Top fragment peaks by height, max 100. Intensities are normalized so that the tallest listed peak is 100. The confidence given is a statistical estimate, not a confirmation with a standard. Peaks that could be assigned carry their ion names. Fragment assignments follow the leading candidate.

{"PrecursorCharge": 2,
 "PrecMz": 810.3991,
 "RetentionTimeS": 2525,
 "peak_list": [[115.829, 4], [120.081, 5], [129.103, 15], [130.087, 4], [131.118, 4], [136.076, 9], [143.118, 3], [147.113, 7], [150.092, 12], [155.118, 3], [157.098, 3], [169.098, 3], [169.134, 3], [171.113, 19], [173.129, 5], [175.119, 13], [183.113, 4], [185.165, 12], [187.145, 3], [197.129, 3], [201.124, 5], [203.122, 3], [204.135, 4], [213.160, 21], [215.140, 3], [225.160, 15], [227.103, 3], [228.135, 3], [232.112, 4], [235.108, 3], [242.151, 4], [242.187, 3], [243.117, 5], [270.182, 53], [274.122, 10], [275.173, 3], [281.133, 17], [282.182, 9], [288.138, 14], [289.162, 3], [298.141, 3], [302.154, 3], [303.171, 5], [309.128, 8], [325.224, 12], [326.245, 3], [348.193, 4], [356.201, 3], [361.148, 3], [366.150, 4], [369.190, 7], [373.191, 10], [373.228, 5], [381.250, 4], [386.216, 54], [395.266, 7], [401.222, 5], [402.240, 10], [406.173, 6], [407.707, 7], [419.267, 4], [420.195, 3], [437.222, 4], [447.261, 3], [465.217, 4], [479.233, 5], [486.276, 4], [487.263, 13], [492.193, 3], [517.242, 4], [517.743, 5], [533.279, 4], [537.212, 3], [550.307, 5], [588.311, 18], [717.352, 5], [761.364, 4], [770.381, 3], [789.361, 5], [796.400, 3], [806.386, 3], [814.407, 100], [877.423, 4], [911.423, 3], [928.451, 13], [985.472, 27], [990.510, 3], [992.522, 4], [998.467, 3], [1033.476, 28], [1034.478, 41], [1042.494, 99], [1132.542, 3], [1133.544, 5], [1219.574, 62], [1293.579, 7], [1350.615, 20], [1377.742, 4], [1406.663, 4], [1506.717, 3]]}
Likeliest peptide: none found
Observed mass: 1618.784 Da

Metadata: Sample conditions: material: groundwater filter biomass (0.2 µm); setting: karstic carbonate rock aquifer groundwater; extract: phenol-chloroform protein extract, in-gel tryptic digest. Proteins were subjected to digestion with trypsin. How were the spectra acquired? On Q Exactive HF, using HCD.